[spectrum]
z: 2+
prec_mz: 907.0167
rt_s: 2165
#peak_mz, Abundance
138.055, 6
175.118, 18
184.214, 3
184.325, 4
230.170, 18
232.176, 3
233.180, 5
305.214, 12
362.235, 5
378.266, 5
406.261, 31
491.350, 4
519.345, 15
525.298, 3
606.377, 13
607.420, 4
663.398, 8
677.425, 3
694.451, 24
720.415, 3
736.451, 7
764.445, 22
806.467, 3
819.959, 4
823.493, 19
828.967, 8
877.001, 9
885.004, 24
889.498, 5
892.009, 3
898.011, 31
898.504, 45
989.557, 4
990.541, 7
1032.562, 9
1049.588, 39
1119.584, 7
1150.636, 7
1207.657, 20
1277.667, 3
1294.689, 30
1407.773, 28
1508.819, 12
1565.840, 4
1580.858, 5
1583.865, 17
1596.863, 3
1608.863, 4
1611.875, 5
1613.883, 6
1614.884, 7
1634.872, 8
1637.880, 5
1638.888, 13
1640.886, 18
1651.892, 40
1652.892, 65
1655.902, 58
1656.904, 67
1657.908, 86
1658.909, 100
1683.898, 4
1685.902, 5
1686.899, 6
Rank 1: [+304.2071]-TLSGTPEESK[+304.2071]R
Certainty: very strong
PTMs: a TMTpro tag on the N-terminus and a TMTpro tag on K10
Calculated monoisotopic mass: 1812.0238 Da
Explained intensity: 40%
Bonds covered: 9 of 10
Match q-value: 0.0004
Source protein: Isoform 4 of Collagen alpha-3(VI) chain (COL6A3, P12111-4)
Species: Homo sapiens
Residues the ladder does not order: P6-E7
Peak labels: 175.12 -> y1, 305.21 -> tag ion, 378.27 -> a1, 406.26 -> b1, 491.35 -> a2, 519.35 -> b2, 525.30 -> y6(2+), 606.38 -> b3, 607.42 -> y2, 663.40 -> b4, 677.43 -> y3-NH3, 694.45 -> y3, 736.45 -> a5, 764.45 -> b5, 806.47 -> y4-NH3, 819.96 -> b10(2+), 823.49 -> y4, 898.01 -> precursor-H2O(2+), 898.50 -> precursor-NH3(2+), 990.54 -> b7, 1032.56 -> y6-NH3, 1049.59 -> y6, 1119.58 -> b8, 1150.64 -> y7, 1207.66 -> y8, 1277.67 -> y9-NH3, 1294.69 -> y9, 1407.77 -> y10

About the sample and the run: Sample origin: Homo sapiens. The digestion used trypsin. How were the spectra acquired? On Orbitrap Exploris 480, using HCD.